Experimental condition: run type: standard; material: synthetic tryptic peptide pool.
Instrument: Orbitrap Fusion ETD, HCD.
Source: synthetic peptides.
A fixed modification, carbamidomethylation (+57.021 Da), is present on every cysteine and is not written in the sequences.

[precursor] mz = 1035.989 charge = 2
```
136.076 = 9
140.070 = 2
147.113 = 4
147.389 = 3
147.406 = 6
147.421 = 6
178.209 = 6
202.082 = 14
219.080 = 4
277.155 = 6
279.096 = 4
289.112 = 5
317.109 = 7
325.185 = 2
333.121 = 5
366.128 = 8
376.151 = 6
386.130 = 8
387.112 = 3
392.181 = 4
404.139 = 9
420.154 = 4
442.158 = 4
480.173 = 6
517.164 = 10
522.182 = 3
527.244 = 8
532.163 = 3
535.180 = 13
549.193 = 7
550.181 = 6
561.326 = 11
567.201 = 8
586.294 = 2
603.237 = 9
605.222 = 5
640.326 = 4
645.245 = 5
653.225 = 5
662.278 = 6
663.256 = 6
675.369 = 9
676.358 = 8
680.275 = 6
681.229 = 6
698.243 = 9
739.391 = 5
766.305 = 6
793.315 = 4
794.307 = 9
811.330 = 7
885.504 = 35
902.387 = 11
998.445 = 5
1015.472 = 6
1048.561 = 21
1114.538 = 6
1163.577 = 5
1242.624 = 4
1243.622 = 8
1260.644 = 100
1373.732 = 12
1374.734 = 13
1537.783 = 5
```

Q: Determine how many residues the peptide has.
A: 18 residues long.

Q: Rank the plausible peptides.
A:
- MSNSDYLPDYPLNSDLVK | 99%

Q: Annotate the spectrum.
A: immonium Y 136.076; y1 147.113; int. SN 202.082; b2 219.080; int. YL 277.155; int. DY 279.096; int. SNS 289.112; int. NSD 317.109; int. PLN 325.185; b3 333.121; int. SDY 366.128; int. PDY 376.151; int. DYL 392.181; int. SNSD 404.139; b4 420.154; int. NSDY 480.173; b5-H2O 517.164; int. PLNSD 527.244; b5 535.180; y5 561.326; int. PDYPL 586.294; int. PLNSDL 640.326; y6 675.369; b6 698.243; b7-H2O 793.315; b7-NH3 794.307; b7 811.330; y8 885.504; y9 1048.561; y11-H2O 1242.624; y11-NH3 1243.622; y11 1260.644; y12 1373.732; y12 13C 1374.734

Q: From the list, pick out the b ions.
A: b2, b3, b4, b5, b6 and b7.

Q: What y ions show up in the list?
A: y1, y5, y6, y8, y9, y11 and y12.

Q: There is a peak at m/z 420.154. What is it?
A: At m/z 420.154: b4, corresponding to the first 4 residues (MSNS), charge 1+.